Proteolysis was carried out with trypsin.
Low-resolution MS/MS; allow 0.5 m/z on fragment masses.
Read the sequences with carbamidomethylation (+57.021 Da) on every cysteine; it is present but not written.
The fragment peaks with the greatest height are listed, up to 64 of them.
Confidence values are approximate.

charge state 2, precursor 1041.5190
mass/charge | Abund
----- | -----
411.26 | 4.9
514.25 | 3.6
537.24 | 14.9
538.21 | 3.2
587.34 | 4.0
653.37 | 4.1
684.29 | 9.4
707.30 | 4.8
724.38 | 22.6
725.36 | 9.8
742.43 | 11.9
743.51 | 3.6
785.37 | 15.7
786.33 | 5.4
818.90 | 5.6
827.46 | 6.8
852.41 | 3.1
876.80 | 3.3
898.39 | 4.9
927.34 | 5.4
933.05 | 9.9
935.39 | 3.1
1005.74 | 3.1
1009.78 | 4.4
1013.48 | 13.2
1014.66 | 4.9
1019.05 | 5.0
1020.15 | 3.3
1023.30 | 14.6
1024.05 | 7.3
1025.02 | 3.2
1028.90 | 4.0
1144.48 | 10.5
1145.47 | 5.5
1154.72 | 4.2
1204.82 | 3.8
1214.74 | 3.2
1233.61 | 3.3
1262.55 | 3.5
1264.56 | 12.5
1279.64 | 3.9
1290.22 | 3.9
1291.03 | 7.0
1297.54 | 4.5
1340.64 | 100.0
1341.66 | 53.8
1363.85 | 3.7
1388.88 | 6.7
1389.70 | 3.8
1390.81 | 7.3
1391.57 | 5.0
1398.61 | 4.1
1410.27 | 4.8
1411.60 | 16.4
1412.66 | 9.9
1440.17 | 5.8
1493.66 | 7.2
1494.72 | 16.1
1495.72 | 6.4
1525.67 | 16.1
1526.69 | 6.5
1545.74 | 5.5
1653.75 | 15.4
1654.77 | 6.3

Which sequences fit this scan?
EVTVQNAPVMDITFSQFR (confidence 99%)

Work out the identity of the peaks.
y4: 537.24
y5: 684.29
y6: 785.37
y7: 898.39
y8: 1013.48
y9: 1144.48
y11: 1340.64
y12: 1411.60
y13: 1525.67
y14: 1653.75
y14 2+: 827.46
b7: 742.43
b12: 1297.54
b13: 1398.61
b14: 1545.74
b4-H2O: 411.26
b6-H2O: 653.37
b7-H2O: 724.38
b12-H2O: 1279.64
y4 13C: 538.21
b7 13C: 743.51
y6 13C: 786.33
y8 13C: 1014.66
y9 13C: 1145.47
y11 13C: 1341.66
y12 13C: 1412.66
y13 13C: 1526.69
y14 13C: 1654.77

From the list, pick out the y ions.
y4, y5, y6, y7, y8, y9, y11, y12, y13 and y14.

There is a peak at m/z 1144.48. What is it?
The signal at m/z 1144.48 corresponds to y9, namely the last 9 residues (MDITFSQFR), charge 1+.